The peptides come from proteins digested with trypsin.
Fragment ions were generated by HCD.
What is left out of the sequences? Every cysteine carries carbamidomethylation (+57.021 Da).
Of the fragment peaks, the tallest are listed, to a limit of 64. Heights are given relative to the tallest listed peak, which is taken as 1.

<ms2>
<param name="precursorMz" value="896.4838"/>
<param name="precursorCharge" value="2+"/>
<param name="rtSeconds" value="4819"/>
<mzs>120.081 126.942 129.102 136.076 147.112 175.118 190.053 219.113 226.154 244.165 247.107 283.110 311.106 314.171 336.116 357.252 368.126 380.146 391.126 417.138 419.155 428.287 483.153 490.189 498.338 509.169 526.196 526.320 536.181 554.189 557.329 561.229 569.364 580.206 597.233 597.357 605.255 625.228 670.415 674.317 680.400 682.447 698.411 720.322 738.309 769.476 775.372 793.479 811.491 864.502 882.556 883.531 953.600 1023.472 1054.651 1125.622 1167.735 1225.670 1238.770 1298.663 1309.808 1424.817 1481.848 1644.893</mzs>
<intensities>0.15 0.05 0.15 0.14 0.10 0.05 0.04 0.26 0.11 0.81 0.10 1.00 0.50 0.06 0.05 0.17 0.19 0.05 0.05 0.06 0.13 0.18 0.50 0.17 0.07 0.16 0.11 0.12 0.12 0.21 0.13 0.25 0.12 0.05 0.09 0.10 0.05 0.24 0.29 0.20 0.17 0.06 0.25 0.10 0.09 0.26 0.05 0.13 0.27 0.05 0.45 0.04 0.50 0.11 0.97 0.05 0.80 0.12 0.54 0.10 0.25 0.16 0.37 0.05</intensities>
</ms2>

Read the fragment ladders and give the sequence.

The neutral mass is 1790.953 Da for the 2+ precursor at m/z 896.4838.

y ions in order from the C-terminus, measured from water plus a proton (19.018):
y1 147.112: +128.094 = K
y2 244.165: +97.053 = P
y3 357.252: +113.087 = L/I
y4 428.287: +71.035 = A
y5 557.329: +129.042 = E
y6 670.415: +113.086 = L/I
y7 769.476: +99.061 = V
y8 882.556: +113.080 = L/I
y9 953.600: +71.044 = A
y10 1054.651: +101.051 = T
y11 1167.735: +113.084 = L/I
y12 1238.770: +71.035 = A
y13 1309.808: +71.038 = A
y14 1424.817: +115.009 = D
y15 1481.848: +57.031 = G
y16 1644.893: +163.045 = Y
Delta mass, final y ion to intact peptide (MH+): 147.07 = M(+15.99)

Series: b; read from: N-terminus; start: a proton (1.007):
b2 311.106: +310.099 = a gap that could be M(+15.99) + Y
b3 368.126: +57.020 = G
b4 483.153: +115.027 = D
b5 554.189: +71.036 = A
b6 625.228: +71.039 = A
b7 738.309: +113.081 = L/I
b(n) 1023.472: +285.163 = a gap that could be E + R, or V + W

For the matched peptide, M[Oxidation]YGDAALTALVLEALPK, the calculated mass is 1790.949 Da. The masses do not tell L from I, so that choice is not read from the ladders.

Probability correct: 99%
Fragment assignments:
129.102	y1-H2O
136.076	immonium Y
147.112	y1
226.154	y2-H2O
244.165	y2
247.107	b2-CH4SO
283.110	a2
311.106	b2
314.171	internal LEA
336.116	internal YGD
357.252	y3
368.126	b3
419.155	b4-CH4SO
428.287	y4
483.153	b4
490.189	b5-CH4SO
526.196	a5
536.181	b5-H2O
554.189	b5
557.329	y5
561.229	b6-CH4SO
597.233	a6
625.228	b6
670.415	y6
674.317	b7-CH4SO
738.309	b7
769.476	y7
882.556	y8
953.600	y9
1023.472	b10
1054.651	y10
1167.735	y11
1238.770	y12
1309.808	y13
1424.817	y14
1481.848	y15
1644.893	y16